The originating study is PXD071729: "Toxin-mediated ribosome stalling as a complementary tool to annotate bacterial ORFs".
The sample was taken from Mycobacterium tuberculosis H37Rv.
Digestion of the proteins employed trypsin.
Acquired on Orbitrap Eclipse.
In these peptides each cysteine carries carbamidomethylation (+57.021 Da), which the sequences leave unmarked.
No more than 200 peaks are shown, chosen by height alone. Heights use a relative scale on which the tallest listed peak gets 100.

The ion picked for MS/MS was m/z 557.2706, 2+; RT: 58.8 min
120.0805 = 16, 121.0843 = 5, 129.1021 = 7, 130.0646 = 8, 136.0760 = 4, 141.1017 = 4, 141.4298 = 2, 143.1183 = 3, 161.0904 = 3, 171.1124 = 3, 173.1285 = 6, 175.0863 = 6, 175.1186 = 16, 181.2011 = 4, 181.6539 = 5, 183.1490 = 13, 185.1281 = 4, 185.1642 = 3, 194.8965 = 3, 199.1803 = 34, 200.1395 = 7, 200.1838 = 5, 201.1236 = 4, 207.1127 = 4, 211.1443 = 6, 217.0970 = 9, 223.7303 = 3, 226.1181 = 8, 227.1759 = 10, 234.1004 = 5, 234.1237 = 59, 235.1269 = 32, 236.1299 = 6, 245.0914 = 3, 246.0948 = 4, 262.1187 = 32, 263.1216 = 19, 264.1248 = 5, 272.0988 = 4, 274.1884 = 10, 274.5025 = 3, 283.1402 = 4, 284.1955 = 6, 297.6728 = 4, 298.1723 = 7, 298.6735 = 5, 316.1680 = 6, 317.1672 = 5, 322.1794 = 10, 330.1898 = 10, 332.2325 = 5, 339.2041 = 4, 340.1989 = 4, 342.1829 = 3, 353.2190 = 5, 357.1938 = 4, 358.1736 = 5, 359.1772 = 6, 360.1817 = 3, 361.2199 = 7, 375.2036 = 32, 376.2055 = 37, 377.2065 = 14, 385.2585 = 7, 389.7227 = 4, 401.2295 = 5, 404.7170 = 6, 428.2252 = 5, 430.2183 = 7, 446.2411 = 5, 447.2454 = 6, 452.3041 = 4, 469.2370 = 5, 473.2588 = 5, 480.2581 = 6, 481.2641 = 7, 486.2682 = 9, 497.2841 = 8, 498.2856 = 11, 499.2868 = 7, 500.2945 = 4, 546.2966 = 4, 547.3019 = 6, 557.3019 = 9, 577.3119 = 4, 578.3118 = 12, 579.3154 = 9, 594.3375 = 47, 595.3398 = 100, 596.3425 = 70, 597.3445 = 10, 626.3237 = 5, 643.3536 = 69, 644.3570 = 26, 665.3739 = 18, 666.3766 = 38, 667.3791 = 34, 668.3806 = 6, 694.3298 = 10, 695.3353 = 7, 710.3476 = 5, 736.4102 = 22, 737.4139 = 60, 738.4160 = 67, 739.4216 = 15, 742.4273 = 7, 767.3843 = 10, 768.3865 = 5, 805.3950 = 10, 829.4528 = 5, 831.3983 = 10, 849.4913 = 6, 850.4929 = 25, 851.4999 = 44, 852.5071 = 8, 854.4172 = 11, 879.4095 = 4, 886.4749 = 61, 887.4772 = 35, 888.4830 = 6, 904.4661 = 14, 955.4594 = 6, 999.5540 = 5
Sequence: GTTSGYWSVR
Confidence in the match: 90%
Modifications: none; Theoretical neutral mass: 1112.5251 Da; Mass error: +1.4 ppm; Share of listed intensity explained: 5%; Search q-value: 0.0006
Fragment ions: y1 = 175.12; y2 = 274.19; y3 = 361.22; y4 = 547.30; y6 = 767.38; y7 = 854.42; y8 = 955.46; y8-18^2+ = 469.24; imm. Y = 136.08; y6 13C = 768.39
Further peaks fit a co-eluting peptide: NFLAAPPPQR [z=2] - b2 = 262.12; b3 = 375.20; b4 = 446.24; y4 = 497.28; y5 = 594.34; y6 = 665.37; y7 = 736.41; y8 = 849.49